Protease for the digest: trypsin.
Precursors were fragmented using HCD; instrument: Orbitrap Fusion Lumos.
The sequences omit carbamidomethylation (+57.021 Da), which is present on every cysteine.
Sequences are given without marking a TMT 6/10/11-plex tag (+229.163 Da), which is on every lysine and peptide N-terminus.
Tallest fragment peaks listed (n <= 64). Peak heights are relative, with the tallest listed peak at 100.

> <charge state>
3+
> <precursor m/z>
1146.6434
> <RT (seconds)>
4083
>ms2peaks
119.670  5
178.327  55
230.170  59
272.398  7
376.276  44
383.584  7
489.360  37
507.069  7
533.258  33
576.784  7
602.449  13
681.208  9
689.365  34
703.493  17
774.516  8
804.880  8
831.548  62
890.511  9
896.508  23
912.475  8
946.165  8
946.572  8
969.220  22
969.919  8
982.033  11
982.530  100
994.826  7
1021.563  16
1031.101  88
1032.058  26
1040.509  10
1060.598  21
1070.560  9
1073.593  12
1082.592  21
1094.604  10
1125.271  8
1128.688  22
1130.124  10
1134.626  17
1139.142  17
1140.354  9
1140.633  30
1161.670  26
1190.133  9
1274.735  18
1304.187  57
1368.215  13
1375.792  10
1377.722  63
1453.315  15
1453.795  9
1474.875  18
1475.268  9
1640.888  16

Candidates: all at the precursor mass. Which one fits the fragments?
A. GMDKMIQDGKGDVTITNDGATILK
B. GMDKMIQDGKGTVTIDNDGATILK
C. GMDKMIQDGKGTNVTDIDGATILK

A, which is GMDKMIQDGKGDVTITNDGATILK.

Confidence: 99%
Marked peaks:
ion	m/z
cleaved tag	230.170
y1	376.276
y2	489.360
b3	533.258
y3	602.449
b8^2	689.365
y4	703.493
y5	774.516
y6	831.548
b4	890.511
b10^2	896.508
y7	946.572
y21^3	969.220
b12^2	982.530
b5	1021.563
y16^2	1031.101
b13^2	1032.058
b14-H2O^2	1073.593
b14^2	1082.592
b15-H2O^2	1130.124
b6	1134.626
b15^2	1139.142
parent-H2O^3	1140.633
y9	1161.670
y10	1274.735
b18^2	1304.187
b20^2	1368.215
y11	1375.792
b8	1377.722
y21^2	1453.315
y12	1474.875
b22^2	1475.268